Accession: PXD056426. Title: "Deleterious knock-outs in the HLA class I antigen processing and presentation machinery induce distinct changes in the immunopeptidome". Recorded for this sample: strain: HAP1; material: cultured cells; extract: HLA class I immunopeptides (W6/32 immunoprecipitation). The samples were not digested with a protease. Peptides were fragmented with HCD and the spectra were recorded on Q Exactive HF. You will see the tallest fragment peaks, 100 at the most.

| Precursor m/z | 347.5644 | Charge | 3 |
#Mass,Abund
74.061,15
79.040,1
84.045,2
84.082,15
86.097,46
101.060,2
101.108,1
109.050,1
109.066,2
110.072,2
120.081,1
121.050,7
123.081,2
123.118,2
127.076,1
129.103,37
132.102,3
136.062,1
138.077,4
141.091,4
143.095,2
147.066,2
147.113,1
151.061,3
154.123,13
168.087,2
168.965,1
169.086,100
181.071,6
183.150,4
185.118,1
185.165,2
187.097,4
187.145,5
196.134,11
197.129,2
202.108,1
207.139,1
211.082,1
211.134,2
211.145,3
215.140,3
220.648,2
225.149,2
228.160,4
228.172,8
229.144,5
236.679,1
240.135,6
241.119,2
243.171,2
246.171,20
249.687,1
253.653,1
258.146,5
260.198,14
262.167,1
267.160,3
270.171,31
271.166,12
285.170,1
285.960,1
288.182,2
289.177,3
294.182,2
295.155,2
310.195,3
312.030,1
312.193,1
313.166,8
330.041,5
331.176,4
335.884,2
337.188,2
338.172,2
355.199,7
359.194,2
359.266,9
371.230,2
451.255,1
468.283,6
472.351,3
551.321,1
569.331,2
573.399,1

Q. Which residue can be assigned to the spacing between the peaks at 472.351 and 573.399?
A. The spacing comes out at 101.048. That corresponds to threonine (T), residue mass 101.048.

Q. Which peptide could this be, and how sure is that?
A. KEPLTIVKL - 99%

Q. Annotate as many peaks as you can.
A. 132.102: y1, 260.198: y2, 359.266: y3, 472.351: y4, 236.679: y4²⁺, 573.399: y5, 258.146: b2, 355.199: b3, 468.283: b4, 569.331: b5, 285.170: b5²⁺, 243.171: y2-NH3, 240.135: b2-H2O, 241.119: b2-NH3, 337.188: b3-H2O, 338.172: b3-NH3, 451.255: b4-NH3, 551.321: b5-H2O, 101.108: a1, 294.182: internal PLT-H2O, 312.193: internal PLT, 74.061: imm(T), 84.045: imm(E-H2O), 84.082: imm(K-NH3), 86.097: imm(L/I)

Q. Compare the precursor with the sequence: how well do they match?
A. Compared with the calculated m/z (347.5620), the error amounts to +6.9 ppm.

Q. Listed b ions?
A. b2, b3, b4 and b5.